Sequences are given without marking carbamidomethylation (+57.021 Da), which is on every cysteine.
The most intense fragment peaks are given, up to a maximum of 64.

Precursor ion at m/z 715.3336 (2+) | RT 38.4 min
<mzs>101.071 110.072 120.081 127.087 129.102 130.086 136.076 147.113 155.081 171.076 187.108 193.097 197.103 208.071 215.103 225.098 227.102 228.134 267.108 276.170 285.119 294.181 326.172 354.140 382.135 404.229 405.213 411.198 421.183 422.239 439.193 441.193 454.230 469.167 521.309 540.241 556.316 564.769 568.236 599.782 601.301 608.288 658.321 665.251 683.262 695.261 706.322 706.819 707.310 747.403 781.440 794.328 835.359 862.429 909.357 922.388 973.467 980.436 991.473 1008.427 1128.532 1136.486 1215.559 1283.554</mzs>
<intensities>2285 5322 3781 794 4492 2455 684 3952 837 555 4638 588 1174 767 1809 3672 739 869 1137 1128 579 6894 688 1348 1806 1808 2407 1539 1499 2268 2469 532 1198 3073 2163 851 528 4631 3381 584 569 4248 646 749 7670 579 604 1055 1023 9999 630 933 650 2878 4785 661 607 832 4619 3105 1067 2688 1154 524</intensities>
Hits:
- DVSHEDPEVQFK (confidence 99%)
Molecular formula: C62H92N16O23; Monoisotopic mass: 1428.6521 Da; Error: +0.4 ppm; Bond coverage: 9 of 11; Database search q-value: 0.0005; Protein match: Immunoglobulin heavy constant gamma 3 (IGHG3, P01860); Residues: 195-206; Measured neutral mass: 1428.653 Da; Specificity: one end was not made by the enzyme; Order taken from the database: D1-V2, P7-E8
Fragment matches:
mz,ion
147.113,y1 +K
294.181,y2 +F
422.239,y3 +Q
521.309,y4 +V
747.403,y6 +PE
862.429,y7 +D
991.473,y8 +E
1128.532,y9 +H
564.769,y9²⁺
1215.559,y10 +S
608.288,y10²⁺
215.103,b2 +DV
439.193,b4 +SH
568.236,b5 +E
683.262,b6 +D
909.357,b8 +PE
1008.427,b9 +V
1136.486,b10 +Q
1283.554,b11 +F
129.102,y1-H2O
130.086,y1-NH3
276.170,y2-H2O
404.229,y3-H2O
405.213,y3-NH3
973.467,y8-H2O
421.183,b4-H2O
665.251,b6-H2O
187.108,a2
411.198,a4
540.241,a5
980.436,a9
706.322,prec-H2O²⁺
706.819,prec-NH3²⁺
197.103,int. SH-CO
225.098,int. SH
227.102,int. PE
228.134,int. VQ
267.108,int. HE
326.172,int. PEV
354.140,int. SHE
382.135,int. HED
454.230,int. PEVQ
469.167,int. SHED
601.301,int. PEVQF
101.071,imm Q
110.072,imm H
120.081,imm F

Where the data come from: Organism: Homo sapiens. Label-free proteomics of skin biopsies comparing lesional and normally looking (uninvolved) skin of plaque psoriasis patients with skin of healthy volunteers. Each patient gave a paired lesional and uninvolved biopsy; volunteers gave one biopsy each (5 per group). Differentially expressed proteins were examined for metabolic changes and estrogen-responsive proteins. Digested with trypsin. Precursors were fragmented using HCD; instrument: Q Exactive.